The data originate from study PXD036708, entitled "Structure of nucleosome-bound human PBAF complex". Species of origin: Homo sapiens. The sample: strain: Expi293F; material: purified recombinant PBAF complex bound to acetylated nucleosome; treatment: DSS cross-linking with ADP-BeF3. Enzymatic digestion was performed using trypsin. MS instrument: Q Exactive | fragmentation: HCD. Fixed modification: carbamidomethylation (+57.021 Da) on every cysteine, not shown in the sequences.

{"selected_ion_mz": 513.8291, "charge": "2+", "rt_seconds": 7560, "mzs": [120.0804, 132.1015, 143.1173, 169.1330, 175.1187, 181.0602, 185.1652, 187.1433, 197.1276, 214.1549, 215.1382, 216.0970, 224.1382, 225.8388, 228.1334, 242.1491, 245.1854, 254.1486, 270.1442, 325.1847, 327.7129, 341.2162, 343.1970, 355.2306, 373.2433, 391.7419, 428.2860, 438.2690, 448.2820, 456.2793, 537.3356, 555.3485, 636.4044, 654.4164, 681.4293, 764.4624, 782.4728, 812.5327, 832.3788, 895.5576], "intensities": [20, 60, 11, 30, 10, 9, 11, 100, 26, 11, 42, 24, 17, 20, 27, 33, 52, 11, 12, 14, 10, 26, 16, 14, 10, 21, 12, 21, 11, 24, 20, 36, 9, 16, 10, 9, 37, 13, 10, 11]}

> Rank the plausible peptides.
- TLAGLVVQLL (near certain, 99%)

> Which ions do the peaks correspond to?
y1 132.1015 | y2 245.1854 | y3 373.2433 | b2 215.1382 | b4 343.1970 | b5 456.2793 | b6 555.3485 | b7 654.4164 | b8 782.4728 | b9 895.5576 | y3-H2O 355.2306 | b2-H2O 197.1276 | b4-H2O 325.1847 | b5-H2O 438.2690 | b6-H2O 537.3356 | b7-H2O 636.4044 | b8-H2O 764.4624 | a2 187.1433 | a5 428.2860 | internal QL-CO 214.1549 | internal VQ 228.1334 | internal QL 242.1491 | internal VQL 341.2162

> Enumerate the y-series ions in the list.
y1, y2 and y3.

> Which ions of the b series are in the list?
b2, b4, b5, b6, b7, b8 and b9.

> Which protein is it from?
SWI/SNF complex subunit SMARCC1 (SMARCC1, Q92922), residues 76 to 85.